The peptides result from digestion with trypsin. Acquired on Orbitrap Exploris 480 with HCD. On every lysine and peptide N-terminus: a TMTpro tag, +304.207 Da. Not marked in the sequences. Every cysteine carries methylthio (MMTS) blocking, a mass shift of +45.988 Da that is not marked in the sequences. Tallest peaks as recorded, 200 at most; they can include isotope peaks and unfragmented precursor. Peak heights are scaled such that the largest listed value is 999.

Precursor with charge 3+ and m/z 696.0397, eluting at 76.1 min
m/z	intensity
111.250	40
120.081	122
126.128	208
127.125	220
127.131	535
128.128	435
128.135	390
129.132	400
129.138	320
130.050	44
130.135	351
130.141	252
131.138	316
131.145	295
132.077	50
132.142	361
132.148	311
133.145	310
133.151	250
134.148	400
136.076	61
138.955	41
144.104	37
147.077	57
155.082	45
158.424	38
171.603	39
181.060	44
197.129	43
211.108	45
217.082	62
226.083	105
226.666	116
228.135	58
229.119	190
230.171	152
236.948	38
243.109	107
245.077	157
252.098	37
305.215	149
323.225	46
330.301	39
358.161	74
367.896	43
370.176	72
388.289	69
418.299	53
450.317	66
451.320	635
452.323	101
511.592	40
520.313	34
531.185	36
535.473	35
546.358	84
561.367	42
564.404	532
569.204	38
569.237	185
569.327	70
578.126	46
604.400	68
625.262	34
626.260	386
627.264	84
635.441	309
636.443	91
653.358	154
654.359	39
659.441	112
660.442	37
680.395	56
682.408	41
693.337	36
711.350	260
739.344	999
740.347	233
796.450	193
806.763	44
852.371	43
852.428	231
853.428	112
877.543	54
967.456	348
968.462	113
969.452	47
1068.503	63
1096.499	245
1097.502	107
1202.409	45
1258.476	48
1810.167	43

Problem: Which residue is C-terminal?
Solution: Lysine (K)

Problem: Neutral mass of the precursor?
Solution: 2085.097 Da = 3 × (m/z − 1.00728).

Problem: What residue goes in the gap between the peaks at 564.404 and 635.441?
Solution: A gap of 71.037 fits alanine (A), residue mass 71.037.

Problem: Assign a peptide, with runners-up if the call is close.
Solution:
1) CDGLIDELNQALK	0.99

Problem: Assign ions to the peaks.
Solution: 739.344 b4, 451.320 y1, 127.131 reporter, 564.404 y2, 128.128 reporter, 134.148 reporter, 129.132 reporter, 128.135 reporter, 626.260 b3, 132.142 reporter, 130.135 reporter, 967.456 b6, 129.138 reporter, 131.138 reporter, 132.148 reporter, 133.145 reporter, 635.441 y3, 131.145 reporter, 711.350 a4, 130.141 reporter, 133.151 reporter, 1096.499 b7, 740.347 b4 isotope, 852.428 b5, 127.125 reporter, 126.128 reporter, 229.119 internal-ID, 569.237 b2, 245.077 internal-DE, 305.215 whole tag, 968.462 b6 isotope, 853.428 b5 isotope, 1097.502 b7 isotope, 243.109 internal-NQ, 452.323 y1 isotope, 636.443 y3 isotope, 627.264 b3 isotope, 358.161 internal-IDE, 1068.503 a7, 217.082 internal-DE-CO, 228.135 internal-LN, 877.543 y5